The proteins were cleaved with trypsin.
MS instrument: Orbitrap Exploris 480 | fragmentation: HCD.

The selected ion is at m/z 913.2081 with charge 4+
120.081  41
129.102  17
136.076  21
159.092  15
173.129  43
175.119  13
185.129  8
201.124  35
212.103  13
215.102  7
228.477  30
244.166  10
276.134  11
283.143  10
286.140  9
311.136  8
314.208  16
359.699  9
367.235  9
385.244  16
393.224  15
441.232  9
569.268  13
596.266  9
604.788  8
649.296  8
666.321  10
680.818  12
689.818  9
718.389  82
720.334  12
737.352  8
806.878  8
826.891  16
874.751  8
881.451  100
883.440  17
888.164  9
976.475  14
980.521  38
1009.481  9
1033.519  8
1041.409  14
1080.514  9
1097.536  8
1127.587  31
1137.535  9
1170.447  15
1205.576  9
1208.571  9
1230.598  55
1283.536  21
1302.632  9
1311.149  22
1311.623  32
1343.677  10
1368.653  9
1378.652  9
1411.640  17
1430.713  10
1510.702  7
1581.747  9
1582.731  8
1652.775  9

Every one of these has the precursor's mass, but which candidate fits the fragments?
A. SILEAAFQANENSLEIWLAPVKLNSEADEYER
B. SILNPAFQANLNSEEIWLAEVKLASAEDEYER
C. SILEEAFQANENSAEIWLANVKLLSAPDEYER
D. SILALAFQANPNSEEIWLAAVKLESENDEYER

The peptide is SILALAFQANPNSEEIWLAAVKLESENDEYER (D). Matched ions (b and y): 4 for A, 4 for B, 5 for C and 17 for D.

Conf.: 0.99
Peak labels: a2 173.129; imm(F) 120.081; b2 201.124; imm(Y) 136.076; y10 1283.536; y15 2+ 883.440; y11 1411.640; b3 314.208; y14 2+ 826.891; b4 385.244; y9 1170.447; imm(W) 159.092; y16 2+ 976.475; y8 1041.409; y1 175.119; y20 2+ 1205.576; y14 1652.775; b4-H2O 367.235; y4 596.266; y13 1581.747; y18 2+ 1097.536; y12 1510.702
Apparently also in the isolation window: YFAGNLASGGAAGATSLCFVYPLDFAR, charge 3, m/z 913.78; its peaks: y3 393.224; b6 666.321; y6 718.389; y7 881.451; y8 980.521; b11 1009.481; b12 1080.514; y9 1127.587; b13 1137.535; b14 1208.571; y10 1230.598; y11 1343.677; y12 1430.713